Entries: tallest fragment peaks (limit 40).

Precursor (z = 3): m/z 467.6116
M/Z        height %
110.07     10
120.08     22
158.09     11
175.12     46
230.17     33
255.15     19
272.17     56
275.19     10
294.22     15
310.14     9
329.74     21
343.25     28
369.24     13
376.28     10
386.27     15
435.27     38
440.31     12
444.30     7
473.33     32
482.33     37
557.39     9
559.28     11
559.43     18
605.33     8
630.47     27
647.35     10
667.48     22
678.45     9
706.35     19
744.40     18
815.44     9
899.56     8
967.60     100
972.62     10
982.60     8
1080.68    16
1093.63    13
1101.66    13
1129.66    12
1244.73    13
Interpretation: [TMT6plex]-RLPVFGTEPR
Estimated probability: 0.99
Elemental formula: C61[13C]4H106N17[15N]O16 | Calculated monoisotopic mass: 1399.8139 Da | Protein: CCN family member 1 (CCN1, A0A8C0NHR9) | Measured neutral mass: 1399.813 Da | Order taken from the database: L2-V4, T7-E8
What each peak is: F immonium 120.08, y1-NH3 158.09, y1 175.12, intact tag 230.17, y2-NH3 255.15, y2 272.17, b1 386.27, b2-NH3 482.33, y5 559.28, b4-NH3 678.45, y6 706.35, b6 899.56, b7-H2O 982.60, a8 1101.66, b8 1129.66

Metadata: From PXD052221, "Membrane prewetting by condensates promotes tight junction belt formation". Sample organism: Canis lupus familiaris. Sample conditions: strain: MDCK-II. Proteolytic enzyme: trypsin. Acquisition was done on Orbitrap Fusion Lumos.